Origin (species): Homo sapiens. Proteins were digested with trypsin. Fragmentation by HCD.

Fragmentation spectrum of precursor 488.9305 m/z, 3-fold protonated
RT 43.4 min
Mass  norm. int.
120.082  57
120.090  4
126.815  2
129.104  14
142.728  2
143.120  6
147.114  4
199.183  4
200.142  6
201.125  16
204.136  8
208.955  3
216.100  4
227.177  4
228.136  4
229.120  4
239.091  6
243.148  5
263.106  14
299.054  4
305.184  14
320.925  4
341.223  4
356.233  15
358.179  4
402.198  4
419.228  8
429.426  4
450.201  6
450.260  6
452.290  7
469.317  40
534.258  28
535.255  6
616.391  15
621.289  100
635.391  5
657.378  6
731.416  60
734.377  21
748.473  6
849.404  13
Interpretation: KNILFDLSDNTGK (99%)
Mods: none
Molecular formula: C64H105N17O22
Calculated monoisotopic mass: 1463.7620 Da
Error: +5.2 ppm
Matched intensity: 86%
Protein match: Interferon-inducible protein AIM2 (AIM2, O14862)
Organism: Homo sapiens
Order taken from the database: K1-N2
What each peak is:
621.289 → y6
731.416 → b6
120.082 → immonium F
469.317 → b4
534.258 → y5
734.377 → y7
201.125 → internal-LS
356.233 → b3
616.391 → b5
305.184 → y3
263.106 → internal-FD
129.104 → y1-18
849.404 → y8
419.228 → y4
204.136 → y2
452.290 → b4-17
200.142 → internal-NI-28
243.148 → b2
199.183 → internal-IL-28
341.223 → internal-NIL
147.114 → y1
402.198 → y4-17
228.136 → internal-NI
227.177 → internal-IL
229.120 → internal-DL
216.100 → internal-NT